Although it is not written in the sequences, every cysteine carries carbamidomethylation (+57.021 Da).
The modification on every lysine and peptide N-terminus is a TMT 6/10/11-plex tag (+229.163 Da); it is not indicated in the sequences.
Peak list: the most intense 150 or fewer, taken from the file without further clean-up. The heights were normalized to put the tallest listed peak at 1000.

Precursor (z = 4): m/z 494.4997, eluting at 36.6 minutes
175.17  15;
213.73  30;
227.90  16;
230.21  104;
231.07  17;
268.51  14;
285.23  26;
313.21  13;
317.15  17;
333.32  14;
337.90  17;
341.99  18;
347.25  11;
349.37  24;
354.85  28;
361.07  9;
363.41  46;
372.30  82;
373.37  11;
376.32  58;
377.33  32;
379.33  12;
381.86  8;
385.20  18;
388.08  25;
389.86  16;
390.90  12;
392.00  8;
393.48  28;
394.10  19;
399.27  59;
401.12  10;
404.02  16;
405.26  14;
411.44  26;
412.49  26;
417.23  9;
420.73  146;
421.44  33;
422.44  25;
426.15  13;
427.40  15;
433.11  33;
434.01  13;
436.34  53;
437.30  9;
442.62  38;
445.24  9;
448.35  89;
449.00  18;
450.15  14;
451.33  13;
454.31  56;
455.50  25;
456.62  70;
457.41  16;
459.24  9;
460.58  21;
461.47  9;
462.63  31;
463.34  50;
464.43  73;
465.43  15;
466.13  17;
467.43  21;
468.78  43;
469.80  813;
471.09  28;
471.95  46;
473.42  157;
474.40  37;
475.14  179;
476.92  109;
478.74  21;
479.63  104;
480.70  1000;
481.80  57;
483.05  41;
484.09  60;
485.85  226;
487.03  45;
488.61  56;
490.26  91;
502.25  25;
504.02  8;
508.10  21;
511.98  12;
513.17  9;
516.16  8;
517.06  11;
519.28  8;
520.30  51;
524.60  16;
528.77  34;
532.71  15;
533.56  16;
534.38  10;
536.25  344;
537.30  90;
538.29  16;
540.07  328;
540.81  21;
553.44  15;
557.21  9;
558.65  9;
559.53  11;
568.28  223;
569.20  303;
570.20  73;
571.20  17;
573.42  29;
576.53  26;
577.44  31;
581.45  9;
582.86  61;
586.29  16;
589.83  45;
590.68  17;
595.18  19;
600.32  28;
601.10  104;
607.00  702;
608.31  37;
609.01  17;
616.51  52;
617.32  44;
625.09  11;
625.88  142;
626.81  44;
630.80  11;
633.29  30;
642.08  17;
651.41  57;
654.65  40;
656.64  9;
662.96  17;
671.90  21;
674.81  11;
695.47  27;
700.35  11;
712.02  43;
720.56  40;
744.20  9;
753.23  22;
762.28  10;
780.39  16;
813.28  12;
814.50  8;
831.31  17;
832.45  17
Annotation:
y1 +K 376.32
y2 +C 536.25
y3 +D 651.41
y7++ 568.28
y8++ +D 625.88
y9+++ +R 469.80
b2 +SH 454.31
b3 +D 569.20
b5++ +RD 420.73
b10+++ 480.70
prec-H2O++++ 490.26
y2 M+1 537.30
b3 M+1 570.20
Assignment: SHDRDAQREDCK
Chance of being right: 0.99
PTMs: only the fixed ones
Elemental formula: C73[13C]8H133N25[15N]2O28S
Mass error: -2.3 ppm
Intensity explained: 40%
Bond coverage: 7 of 11
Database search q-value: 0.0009
Protein: Monocarboxylate transporter 12 (Slc16a12, D4A734)
Order not fixed by the main ion series: S1-H2, A6-E9

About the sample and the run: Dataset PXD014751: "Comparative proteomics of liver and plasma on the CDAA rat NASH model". organism=Rattus norvegicus. Sample details: strain: Han Wistar (RjHan:WI); time: 12 weeks on diet; diet: CDAA and CSAA animals mixed in one TMT plex. Proteolysis was carried out with trypsin. Fragmentation was carried out by CID, with Orbitrap Fusion Lumos as the instrument. Fragment m/z values are accurate only to about 0.5.